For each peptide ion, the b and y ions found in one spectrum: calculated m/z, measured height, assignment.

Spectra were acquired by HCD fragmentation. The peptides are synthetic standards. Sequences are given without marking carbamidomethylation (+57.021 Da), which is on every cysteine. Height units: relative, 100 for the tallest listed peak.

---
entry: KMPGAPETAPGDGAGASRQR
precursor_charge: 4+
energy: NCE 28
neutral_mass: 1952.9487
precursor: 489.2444
x: [175.119,260.143,291.657,357.848,373.207,381.527,401.718,406.702,442.221,459.231,485.254,487.742,490.575,536.268,571.787,622.311,686.832,711.349,735.358,812.397,883.434]
height: [5,2,2,38,1,2,13,2,2,5,30,11,6,100,7,12,3,4,2,6,4]
ann: ["y1","b2","b6++","y11+++","y7++","y12+++","y8++","b8++","b9++","y9++","b5","y10++","y15+++","y11++","y12++","y13++","y14++","b7","y15++","b8","b9"]

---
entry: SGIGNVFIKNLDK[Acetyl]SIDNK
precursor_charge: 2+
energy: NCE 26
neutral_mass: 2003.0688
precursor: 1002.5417
x: [147.113,258.145,261.156,376.183,429.209,489.267,528.278,576.299,675.346,714.896,746.404,758.412,788.430,845.462,861.431,872.467,873.973,916.525,929.489,930.515,974.515,1088.558,1143.652,1216.653,1258.679,1329.737,1428.785,1476.806,1575.874,1628.901,1743.928]
height: [15,6,100,48,15,17,31,37,20,5,76,7,44,8,33,8,54,15,6,19,25,67,22,79,66,43,29,70,15,17,47]
ann: ["y1","b3","y2","y3","b5","y4","b6","y5","b7","b13++","y6","b14++","b8","y14++","y7","b16++","y15++","b9","b17++","y16++","y8","y9","b11","y10","b12","y11","b13","y12","y13","b15","b16"]

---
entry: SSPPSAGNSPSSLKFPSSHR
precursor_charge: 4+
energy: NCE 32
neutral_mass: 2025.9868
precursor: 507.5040
x: [175.071,175.119,272.124,292.151,312.178,365.685,369.177,399.210,414.891,429.733,443.902,456.209,486.242,527.246,529.791,573.307,583.295,585.964,618.315,621.833,647.326,665.349,698.310,722.371,722.857,730.363,750.881,785.342,786.400,829.916,858.458,878.442,882.395,971.542,1058.574,1145.606,1242.659]
height: [19,11,5,30,3,7,2,9,42,11,3,1,12,2,21,51,100,16,21,87,1,13,4,2,2,48,5,3,8,7,17,4,2,4,2,2,2]
ann: ["b2","y1","b3","y5++","y2","y6++","b4","y3","y11+++","y7++","y12+++","b5","y4","b6","y9++","y10++","y5","y17+++","y18+++","y11++","y19+++","y12++","b8","y13++","b15++","y6","y14++","b9","y15++","y16++","y7","y17++","b10","y8","y9","y10","y11"]

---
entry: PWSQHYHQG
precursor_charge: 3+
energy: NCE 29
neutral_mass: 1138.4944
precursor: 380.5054
x: [204.098,284.139,318.648,321.143,341.157,371.171,428.688,504.220,521.728,636.289,641.279,799.352,856.370]
height: [60,88,20,20,100,30,70,60,23,24,22,57,28]
ann: ["y2","b2","b5++","y5++","y3","b3","y7++","y4","y8++","b5","y5","b6","y7"]

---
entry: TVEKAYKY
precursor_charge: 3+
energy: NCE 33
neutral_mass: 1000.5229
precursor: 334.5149
x: [182.081,201.123,310.176,336.689,450.745,473.239,544.277,672.372,801.414]
height: [88,67,100,9,5,23,35,30,11]
ann: ["y1","b2","y2","y5++","y7++","y3","y4","y5","y6"]

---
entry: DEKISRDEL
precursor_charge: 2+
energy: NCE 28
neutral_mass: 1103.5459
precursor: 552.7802
x: [132.102,245.077,373.172,422.712,430.745,486.256,487.233,495.267,619.305,732.389,860.484,973.458]
height: [27,16,9,14,77,40,29,54,79,100,26,14]
ann: ["y1","b2","b3","b7++","y7++","b4","b8++","y8++","y5","y6","y7","b8"]

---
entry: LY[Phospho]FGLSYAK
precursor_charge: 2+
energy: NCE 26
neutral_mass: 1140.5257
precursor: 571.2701
x: [147.113,218.150,357.121,381.213,468.245,504.189,561.211,581.329,638.351,674.295,761.327,785.419,924.390,995.427,1028.449]
height: [10,9,95,7,16,11,7,5,29,3,2,100,1,1,30]
ann: ["y1","y2","b2","y3","y4","b3","b4","y5","y6","b5","b6","y7","b7","b8","y8"]

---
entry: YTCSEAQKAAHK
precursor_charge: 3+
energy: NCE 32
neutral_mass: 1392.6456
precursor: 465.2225
x: [147.113,265.118,284.172,355.209,377.222,426.246,441.743,485.259,554.341,565.275,615.798,682.399,753.437,882.479,969.511]
height: [29,18,17,7,6,18,6,29,13,100,56,7,22,18,28]
ann: ["y1","b2","y2","y3","y7++","y4","y8++","y9++","y5","y10++","y11++","y6","y7","y8","y9"]